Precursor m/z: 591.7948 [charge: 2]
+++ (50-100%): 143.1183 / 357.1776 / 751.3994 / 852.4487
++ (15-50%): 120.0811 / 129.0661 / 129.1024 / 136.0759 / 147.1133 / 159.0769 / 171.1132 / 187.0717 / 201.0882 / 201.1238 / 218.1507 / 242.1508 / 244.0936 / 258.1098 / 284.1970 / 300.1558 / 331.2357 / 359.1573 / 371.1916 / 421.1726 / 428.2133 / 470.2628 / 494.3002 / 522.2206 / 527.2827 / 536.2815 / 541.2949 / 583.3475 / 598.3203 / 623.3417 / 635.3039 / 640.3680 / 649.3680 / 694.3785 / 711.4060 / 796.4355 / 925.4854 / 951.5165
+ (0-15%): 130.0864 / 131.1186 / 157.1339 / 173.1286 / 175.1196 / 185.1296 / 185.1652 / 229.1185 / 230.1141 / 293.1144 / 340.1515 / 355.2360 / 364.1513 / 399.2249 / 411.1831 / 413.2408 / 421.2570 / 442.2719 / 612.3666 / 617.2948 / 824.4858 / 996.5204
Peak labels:
  175.1196 y1 +R
  421.2570 y3 +VF
  536.2815 y4 +D
  649.3680 y5 +L
  796.4355 y6 +F
  925.4854 y7 +E
  996.5204 y8 +A
  187.0717 b2 +DA
  258.1098 b3 +A
  159.0769 a2
  230.1141 a3
  120.0811 imm. F
Best match: DAAEFLDVFR, 99%
Modifications: none
Precursor mass error: +2.8 ppm
Measured neutral mass: 1181.575 Da
Residues whose order the peaks leave open: D1-A2, V8-F9
Likely co-fragmented peptide: AVLQDIAIVTGAEYLAK, charge 3, m/z 592.34; its peaks: y1 147.1133, b2 171.1132, y2 218.1507, b3 284.1970, y3 331.2357, y4 494.3002, b5 527.2827, y5 623.3417, b6 640.3680, y6 694.3785, b7 711.4060, y7 751.3994, b8 824.4858, y8 852.4487, y9 951.5165

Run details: The origin of the sample is Triticum aestivum. Recorded for this sample: material: protoplasts; genotype: transient expression of TaSGT1-GFP; treatment: bait TaSGT1-GFP; time: 16 h after transfection; extract: immunoprecipitation eluate. The protein sample was treated with trypsin for digestion. Fragmentation = HCD.